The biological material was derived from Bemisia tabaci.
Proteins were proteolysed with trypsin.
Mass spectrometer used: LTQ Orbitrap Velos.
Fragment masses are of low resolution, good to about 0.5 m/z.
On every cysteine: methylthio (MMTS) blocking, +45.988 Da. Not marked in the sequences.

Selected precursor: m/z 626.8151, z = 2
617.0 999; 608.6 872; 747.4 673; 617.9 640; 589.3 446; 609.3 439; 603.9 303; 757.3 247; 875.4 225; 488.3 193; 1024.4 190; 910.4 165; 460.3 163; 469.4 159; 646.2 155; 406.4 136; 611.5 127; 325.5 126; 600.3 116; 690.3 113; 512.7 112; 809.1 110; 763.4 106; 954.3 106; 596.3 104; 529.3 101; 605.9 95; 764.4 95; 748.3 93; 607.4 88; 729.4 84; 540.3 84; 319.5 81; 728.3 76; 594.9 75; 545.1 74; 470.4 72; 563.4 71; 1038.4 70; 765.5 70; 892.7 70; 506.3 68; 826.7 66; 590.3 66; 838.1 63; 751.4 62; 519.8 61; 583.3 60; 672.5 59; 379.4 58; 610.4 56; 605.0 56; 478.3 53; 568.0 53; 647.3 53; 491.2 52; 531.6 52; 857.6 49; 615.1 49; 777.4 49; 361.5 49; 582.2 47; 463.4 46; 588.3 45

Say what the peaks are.
589.3 y5, 690.3 y6 +T, 747.4 y7 +G, 910.4 y8 +Y, 1024.4 y9 +N, 512.7 y9²⁺, 488.3 b4-H2O, 545.1 b5-H2O, 646.2 b6-H2O, 590.3 y5 iso1, 748.3 y7 iso1

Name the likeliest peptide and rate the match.
EVNYGTPMTIK [high, 99%]